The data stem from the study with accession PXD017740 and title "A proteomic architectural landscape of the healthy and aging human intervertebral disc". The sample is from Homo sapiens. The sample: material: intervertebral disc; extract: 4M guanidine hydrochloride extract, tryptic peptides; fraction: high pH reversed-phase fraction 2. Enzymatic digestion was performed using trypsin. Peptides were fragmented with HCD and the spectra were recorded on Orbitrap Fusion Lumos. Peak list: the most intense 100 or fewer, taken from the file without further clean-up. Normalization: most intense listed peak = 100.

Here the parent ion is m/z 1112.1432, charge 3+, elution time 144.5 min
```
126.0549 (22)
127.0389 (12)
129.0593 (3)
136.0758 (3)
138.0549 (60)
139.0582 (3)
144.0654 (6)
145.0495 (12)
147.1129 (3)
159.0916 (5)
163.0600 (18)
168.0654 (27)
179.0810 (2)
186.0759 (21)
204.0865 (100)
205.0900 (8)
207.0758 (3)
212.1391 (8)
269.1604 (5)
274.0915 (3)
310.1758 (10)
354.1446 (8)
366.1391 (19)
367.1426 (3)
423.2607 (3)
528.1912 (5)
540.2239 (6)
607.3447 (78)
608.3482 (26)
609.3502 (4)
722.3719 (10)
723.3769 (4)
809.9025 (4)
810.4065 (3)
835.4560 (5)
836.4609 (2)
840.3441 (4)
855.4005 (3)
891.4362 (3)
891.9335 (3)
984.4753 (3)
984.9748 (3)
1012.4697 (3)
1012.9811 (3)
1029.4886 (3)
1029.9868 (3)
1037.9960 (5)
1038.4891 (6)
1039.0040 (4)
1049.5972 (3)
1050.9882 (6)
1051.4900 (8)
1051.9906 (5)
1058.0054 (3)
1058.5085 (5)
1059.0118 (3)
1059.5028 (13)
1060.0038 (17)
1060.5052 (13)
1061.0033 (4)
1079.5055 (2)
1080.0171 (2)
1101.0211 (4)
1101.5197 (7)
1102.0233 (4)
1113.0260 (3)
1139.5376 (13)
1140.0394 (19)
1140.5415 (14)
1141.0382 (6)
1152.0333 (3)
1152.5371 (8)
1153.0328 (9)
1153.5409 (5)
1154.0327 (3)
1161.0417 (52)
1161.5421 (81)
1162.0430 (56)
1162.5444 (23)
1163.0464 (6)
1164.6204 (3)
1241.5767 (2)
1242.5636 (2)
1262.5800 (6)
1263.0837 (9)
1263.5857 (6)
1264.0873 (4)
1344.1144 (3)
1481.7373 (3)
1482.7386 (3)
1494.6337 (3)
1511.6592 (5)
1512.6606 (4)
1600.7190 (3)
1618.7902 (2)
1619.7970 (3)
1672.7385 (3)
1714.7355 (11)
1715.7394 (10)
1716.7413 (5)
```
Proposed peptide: YFWYHNDTLLDPSLYK with an N-glycan of about 1257 Da, composition not settled, taking the precursor as the M+2 isotope peak, fairly high
Fragment ions: 136.0758 = immonium Y, 138.0549 = HexNAc fragment oxonium, 139.0582 = HexNAc fragment oxonium isotope, 144.0654 = HexNAc fragment oxonium, 147.1129 = y1, 159.0916 = immonium W, 168.0654 = HexNAc-2H2O oxonium, 186.0759 = HexNAc-H2O oxonium, 204.0865 = HexNAc oxonium, 205.0900 = HexNAc oxonium isotope, 310.1758 = y2, 366.1391 = HexHexNAc oxonium, 367.1426 = HexHexNAc oxonium isotope, 423.2607 = y3, 528.1912 = Hex2HexNAc oxonium, 607.3447 = y5, 608.3482 = y5 isotope, 609.3502 = y5 2nd isotope, 722.3719 = y6, 723.3769 = y6 isotope, 835.4560 = y7, 836.4609 = y7 isotope, 1037.9960 = Y0 2+, 1038.4891 = Y0 2+ isotope, 1049.5972 = y9, 1139.5376 = Y1 2+, 1140.0394 = Y1 2+ isotope, 1140.5415 = Y1 2+ 2nd isotope, 1141.0382 = Y1 2+ 3rd isotope, 1164.6204 = y10